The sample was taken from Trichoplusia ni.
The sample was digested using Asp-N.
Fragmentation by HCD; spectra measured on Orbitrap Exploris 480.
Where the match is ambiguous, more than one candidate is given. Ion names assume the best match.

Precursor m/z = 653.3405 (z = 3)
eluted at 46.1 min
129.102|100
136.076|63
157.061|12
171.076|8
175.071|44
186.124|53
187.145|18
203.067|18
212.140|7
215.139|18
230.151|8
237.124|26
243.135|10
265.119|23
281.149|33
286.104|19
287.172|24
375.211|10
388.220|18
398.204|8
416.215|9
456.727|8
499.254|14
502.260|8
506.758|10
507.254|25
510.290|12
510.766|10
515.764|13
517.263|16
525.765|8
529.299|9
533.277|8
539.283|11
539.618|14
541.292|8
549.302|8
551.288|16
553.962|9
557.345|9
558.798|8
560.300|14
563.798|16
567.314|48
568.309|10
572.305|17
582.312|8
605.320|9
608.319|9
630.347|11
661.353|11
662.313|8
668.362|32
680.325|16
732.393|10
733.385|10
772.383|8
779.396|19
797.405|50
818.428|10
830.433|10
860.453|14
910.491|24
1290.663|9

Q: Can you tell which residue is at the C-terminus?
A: Residue: valine (V).

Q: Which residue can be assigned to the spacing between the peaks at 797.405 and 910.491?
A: It works out to 113.086, which fits leucine or isoleucine (L/I) (residue mass 113.084).

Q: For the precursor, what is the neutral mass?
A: The calculation (m/z − 1.00728) × 3 returns 1957.000 Da.

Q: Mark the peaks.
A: 136.08 Y immonium | 175.07 a2 | 186.12 internal GK | 187.15 internal TL-CO | 203.07 b2 | 212.14 internal TK-H2O | 215.14 internal TL | 230.15 internal TK | 237.12 internal TY-CO | 243.14 internal LE | 265.12 internal TY | 281.15 y2 | 286.10 b3-H2O | 287.17 internal TGK | 388.22 internal TGKT | 416.22 internal ETGK | 510.29 y4 | 515.76 b10-H2O^2+ | 549.30 y5-H2O | 560.30 b5 | 567.31 y5 | 572.31 b11-H2O^2+ | 661.35 b6 | 668.36 y6 | 732.39 b7 | 779.40 y7-H2O | 797.41 y7 | 830.43 b16-H2O^2+ | 860.45 b8 | 910.49 y8 | 1290.66 b12

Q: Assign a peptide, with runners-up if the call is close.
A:
* DSTKKTAQSTLETGKTYV: 0.99

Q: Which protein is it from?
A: Perilipin-4-like isoform X1 (LOC113502218, A0A7E5WFK9), residues 240 to 257.